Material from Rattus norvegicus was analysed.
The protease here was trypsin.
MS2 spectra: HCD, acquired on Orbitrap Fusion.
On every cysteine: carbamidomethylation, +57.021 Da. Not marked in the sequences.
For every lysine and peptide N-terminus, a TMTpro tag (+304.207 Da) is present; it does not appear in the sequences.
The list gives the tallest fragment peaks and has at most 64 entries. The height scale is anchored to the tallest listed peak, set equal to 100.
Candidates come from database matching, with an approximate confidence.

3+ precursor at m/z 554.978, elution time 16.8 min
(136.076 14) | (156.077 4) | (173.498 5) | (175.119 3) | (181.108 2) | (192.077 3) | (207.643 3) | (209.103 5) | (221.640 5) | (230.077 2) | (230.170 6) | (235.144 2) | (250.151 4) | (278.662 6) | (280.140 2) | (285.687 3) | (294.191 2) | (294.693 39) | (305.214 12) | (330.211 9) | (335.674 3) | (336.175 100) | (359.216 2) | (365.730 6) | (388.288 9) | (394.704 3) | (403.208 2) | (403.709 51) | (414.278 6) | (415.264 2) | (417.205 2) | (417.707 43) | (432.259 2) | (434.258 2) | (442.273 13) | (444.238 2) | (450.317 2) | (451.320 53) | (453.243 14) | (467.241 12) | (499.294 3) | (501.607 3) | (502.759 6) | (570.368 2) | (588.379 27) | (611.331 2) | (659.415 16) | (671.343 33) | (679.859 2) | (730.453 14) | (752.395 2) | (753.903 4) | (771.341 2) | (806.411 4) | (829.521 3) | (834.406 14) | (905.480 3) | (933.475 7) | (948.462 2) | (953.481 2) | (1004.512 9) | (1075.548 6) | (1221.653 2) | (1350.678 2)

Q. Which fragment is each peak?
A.
  136.08 immonium Y
  181.11 AH-CO internal
  209.10 AH internal
  221.64 b1++
  230.08 GGD internal
  250.15 b2++
  278.66 b3++
  280.14 AAH internal
  294.69 y2++
  305.21 intact tag
  330.21 y3++
  336.18 b4++
  365.73 y4++
  414.28 a1
  415.26 y5++
  417.71 b5++
  442.27 b1
  451.32 y1
  467.24 b6++
  499.29 b2
  502.76 b7++
  570.37 y2-H2O
  588.38 y2
  611.33 y9++
  659.42 y3
  671.34 b4
  730.45 y4
  806.41 a5
  829.52 y5
  834.41 b5
  905.48 a6
  933.48 b6
  1004.51 b7
  1075.55 b8
  1221.65 y9

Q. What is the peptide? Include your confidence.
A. HGGDYVAAHK (prob. 99%)

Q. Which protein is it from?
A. Protein OSCP1 (Oscp1, Q4QQS3), residues 223 to 232; the same sequence is also encoded elsewhere (other genes: 1).

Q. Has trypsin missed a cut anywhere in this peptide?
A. Missed sites: 0.